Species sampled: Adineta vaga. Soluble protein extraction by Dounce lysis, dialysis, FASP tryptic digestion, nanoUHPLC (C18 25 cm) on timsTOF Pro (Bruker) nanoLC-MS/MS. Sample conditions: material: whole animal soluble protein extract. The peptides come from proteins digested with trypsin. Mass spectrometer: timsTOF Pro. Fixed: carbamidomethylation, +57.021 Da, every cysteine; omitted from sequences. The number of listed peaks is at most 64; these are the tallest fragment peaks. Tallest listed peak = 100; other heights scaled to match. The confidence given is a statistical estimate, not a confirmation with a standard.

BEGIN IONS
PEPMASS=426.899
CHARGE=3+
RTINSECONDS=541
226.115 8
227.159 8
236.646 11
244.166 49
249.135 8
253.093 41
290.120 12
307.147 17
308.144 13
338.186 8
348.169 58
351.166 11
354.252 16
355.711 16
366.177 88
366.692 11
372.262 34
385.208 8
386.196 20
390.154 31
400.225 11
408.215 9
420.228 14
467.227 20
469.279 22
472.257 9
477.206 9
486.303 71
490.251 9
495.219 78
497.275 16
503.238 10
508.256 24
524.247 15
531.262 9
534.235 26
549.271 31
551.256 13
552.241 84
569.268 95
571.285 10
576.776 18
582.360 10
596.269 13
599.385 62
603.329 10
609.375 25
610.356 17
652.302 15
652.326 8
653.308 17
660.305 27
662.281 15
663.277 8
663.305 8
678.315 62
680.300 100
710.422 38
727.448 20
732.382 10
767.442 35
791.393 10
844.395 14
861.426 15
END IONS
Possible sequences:
* HDLEGQINKPK: very high
Formula: C55H91N17O18; Intensity explained: 57%; Bonds covered: 8 of 10; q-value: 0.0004; Precursor neutral mass: 1277.675 Da
Ion assignments:
244.166	y2
253.093	b2
338.186	a3
348.169	b3-H2O
354.252	y3-H2O
355.711	y6-NH3 2+
366.177	b3
372.262	y3
467.227	a4
469.279	y4-NH3
477.206	b4-H2O
486.303	y4
495.219	b4
524.247	a5
534.235	b5-H2O
552.241	b5
582.360	y5-NH3
599.385	y5
652.302	a6
663.277	b6-NH3
680.300	b6
710.422	y6-NH3
727.448	y6
767.442	y7-NH3